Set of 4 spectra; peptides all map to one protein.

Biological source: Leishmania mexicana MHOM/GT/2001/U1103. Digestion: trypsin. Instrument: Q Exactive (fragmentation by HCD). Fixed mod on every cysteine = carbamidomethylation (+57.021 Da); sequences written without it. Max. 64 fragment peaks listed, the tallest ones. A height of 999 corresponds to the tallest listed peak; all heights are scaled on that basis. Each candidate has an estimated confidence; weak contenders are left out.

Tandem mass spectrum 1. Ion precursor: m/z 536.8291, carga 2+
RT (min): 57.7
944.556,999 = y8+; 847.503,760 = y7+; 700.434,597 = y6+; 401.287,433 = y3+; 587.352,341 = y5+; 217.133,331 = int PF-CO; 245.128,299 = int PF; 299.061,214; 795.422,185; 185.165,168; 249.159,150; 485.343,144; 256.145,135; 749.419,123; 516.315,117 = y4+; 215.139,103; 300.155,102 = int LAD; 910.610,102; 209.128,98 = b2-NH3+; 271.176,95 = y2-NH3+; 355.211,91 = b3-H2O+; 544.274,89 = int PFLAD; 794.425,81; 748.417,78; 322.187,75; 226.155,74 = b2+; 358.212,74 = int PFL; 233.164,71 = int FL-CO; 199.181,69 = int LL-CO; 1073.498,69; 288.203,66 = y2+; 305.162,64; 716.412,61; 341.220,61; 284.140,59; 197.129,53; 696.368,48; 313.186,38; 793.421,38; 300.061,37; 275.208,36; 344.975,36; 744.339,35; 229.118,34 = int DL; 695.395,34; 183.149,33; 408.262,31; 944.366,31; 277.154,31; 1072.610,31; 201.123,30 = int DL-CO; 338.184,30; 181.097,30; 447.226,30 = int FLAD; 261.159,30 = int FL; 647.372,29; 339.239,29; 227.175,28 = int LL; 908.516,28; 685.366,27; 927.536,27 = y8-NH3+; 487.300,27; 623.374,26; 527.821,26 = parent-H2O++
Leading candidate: KPFLADLLR (prob. 99%)

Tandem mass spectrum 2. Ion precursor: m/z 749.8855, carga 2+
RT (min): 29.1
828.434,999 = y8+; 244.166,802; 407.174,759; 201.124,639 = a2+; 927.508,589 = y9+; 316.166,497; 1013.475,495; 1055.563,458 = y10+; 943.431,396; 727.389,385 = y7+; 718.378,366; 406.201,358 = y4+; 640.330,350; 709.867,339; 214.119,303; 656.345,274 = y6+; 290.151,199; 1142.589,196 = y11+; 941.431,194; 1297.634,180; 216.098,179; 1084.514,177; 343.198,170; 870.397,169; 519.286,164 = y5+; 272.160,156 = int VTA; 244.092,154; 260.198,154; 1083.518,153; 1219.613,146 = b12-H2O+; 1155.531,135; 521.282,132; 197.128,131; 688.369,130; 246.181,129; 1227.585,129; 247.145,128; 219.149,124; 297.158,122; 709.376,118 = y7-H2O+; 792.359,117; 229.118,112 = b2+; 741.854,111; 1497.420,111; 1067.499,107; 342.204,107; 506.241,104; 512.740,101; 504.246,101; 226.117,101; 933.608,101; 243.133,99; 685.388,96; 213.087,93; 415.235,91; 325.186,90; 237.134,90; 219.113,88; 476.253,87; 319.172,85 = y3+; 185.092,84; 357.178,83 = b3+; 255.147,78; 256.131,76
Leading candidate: LDQSQVTAHLSGSR (prob. 99%)

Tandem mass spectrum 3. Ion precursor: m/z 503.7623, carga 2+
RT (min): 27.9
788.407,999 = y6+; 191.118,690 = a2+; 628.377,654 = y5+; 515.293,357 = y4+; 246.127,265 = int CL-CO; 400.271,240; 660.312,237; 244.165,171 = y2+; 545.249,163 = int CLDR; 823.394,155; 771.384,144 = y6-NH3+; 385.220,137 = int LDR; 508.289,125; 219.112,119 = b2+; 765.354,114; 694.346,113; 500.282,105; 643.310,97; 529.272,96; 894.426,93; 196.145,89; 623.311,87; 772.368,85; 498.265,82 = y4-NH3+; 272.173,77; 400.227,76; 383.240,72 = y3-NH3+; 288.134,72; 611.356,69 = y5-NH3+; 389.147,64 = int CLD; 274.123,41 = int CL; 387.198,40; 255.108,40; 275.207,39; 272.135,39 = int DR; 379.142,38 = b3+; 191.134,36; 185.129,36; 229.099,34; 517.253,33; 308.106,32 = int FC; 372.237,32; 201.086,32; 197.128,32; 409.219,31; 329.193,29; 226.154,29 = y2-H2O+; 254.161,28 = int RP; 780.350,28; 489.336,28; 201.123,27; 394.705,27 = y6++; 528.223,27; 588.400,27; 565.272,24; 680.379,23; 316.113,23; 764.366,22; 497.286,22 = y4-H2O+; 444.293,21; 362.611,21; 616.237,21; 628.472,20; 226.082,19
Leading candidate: AFCLDRPK (prob. 99%)

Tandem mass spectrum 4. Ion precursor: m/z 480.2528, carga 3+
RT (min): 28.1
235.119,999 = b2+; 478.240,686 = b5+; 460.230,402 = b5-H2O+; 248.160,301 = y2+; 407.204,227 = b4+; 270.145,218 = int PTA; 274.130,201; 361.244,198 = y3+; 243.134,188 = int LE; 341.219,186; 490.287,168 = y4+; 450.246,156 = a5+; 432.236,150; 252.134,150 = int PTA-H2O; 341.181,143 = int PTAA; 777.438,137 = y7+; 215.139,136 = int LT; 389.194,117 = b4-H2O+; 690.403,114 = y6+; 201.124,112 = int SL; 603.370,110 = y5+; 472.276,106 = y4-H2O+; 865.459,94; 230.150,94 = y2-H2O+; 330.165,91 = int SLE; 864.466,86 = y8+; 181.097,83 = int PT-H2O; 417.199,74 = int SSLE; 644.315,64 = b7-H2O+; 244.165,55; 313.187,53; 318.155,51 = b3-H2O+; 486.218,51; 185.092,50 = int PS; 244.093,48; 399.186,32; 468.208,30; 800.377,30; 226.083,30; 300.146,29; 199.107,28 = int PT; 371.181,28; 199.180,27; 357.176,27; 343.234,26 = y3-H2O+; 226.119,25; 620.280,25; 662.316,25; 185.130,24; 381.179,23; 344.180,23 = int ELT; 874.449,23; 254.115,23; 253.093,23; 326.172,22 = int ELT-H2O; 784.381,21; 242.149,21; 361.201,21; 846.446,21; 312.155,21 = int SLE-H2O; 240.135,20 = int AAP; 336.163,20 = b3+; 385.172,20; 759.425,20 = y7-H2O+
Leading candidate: HPTAAPSSSLELTK (prob. 90%)

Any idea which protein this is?
EF-hand domain-containing protein (LMXM_06_0220, E9AKQ0).

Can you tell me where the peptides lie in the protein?
HPTAAPSSSLELTK (3-16), KPFLADLLR (17-25), AFCLDRPK (204-211), LDQSQVTAHLSGSR (212-225).

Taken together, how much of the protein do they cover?
In residues: 45 of 286, or 16%.